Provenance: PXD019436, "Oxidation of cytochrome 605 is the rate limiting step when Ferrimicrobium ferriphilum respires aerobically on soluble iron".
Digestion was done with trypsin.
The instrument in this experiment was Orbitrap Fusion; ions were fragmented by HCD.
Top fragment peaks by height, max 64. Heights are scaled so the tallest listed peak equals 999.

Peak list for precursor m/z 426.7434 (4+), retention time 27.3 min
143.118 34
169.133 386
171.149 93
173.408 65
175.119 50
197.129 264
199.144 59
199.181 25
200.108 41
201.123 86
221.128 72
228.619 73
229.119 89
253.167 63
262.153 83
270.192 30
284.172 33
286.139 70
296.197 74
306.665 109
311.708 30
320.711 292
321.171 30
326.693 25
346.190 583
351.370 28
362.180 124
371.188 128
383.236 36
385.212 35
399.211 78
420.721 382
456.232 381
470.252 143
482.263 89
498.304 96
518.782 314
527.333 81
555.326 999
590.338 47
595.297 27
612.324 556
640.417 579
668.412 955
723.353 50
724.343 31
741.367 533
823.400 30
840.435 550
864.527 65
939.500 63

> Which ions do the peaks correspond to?
175.119: y1, 262.153: y2, 399.211: y3, 200.108: y3^2, 456.232: y4, 228.619: y4^2, 612.324: y6, 306.665: y6^2, 741.367: y7, 371.188: y7^2, 840.435: y8, 420.721: y8^2, 939.500: y9, 470.252: y9^2, 518.782: y10^2, 346.190: y10^3, 270.192: b2, 498.304: b4, 555.326: b5, 668.412: b6, 383.236: b7^2, 864.527: b8, 595.297: y6-NH3, 723.353: y7-H2O, 724.343: y7-NH3, 362.180: y7-H2O^2, 823.400: y8-NH3, 253.167: b2-NH3, 527.333: a5, 640.417: a6, 169.133: PV-CO internal, 171.149: VV-CO internal, 197.129: PV internal, 199.144: VV internal, 201.123: VE-CO internal, 229.119: VE internal, 286.139: VEG internal, 296.197: PVV internal, 385.212: VVEG internal, 482.263: PVVEG internal

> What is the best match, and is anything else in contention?
#1 LRVEGLPVVEGVGHSR: very high, 99%

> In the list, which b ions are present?
b2, b4, b5, b6, b7 and b8.